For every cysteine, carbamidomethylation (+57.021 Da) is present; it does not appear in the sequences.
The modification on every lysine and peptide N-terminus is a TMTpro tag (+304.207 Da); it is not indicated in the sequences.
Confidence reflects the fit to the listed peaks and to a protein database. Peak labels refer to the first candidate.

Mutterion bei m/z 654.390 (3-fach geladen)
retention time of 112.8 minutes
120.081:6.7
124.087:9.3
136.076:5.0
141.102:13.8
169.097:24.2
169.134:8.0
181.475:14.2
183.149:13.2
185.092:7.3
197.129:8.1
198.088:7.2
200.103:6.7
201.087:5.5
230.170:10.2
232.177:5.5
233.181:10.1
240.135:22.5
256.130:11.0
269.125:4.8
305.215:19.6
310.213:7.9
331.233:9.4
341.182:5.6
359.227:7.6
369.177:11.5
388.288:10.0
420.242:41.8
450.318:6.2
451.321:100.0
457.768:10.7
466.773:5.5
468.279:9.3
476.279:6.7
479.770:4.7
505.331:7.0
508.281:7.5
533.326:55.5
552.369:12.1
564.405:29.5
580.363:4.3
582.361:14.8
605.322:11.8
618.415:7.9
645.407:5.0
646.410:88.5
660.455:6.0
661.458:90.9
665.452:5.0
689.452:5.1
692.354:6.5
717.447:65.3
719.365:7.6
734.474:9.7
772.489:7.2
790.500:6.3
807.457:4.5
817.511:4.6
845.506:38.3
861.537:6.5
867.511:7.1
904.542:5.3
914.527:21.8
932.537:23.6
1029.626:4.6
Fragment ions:
141.102 → int PA-CO
169.097 → int PA
185.092 → int SP
200.103 → int AQ
201.087 → int AE
240.135 → int PAA
256.130 → int SPA
305.215 → whole tag
331.233 → y3++
369.177 → int PAAE
420.242 → b1+
451.321 → y1+
505.331 → a2+
533.326 → b2+
564.405 → y2+
618.415 → a3+
646.410 → b3+
661.458 → y3+
689.452 → a4+
717.447 → b4+
772.489 → y4-H2O+
790.500 → y4+
817.511 → a5+
845.506 → b5+
861.537 → y5+
904.542 → a6+
914.527 → b6-H2O+
932.537 → b6+
1029.626 → y7+
Candidate sequences:
1. DILAQSPAAEPLK | 0.99
Chemical formula: C76[13C]14H151N17[15N]4O26
Intensity explained: 73%
Cleavages seen: 11 of 12
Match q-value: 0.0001
Neutral mass: 1960.148 Da

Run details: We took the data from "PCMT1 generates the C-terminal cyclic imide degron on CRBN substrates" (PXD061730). Species listed for the study: Homo sapiens and Mus musculus. Urea lysis, reduction and alkylation, methanol-chloroform precipitation, Lys-C/trypsin digestion, TMTpro 16-plex labelling, high-pH reverse-phase fractionation into 20 pooled fractions, LC-MS/MS on an Orbitrap Eclipse. Sample conditions: run type: fraction series; material: hippocampus; tmt channels: wild type and Crbn knockout mice (4 each); fraction: 7. Proteolysis: trypsin. Run on Orbitrap Eclipse, fragmented with HCD.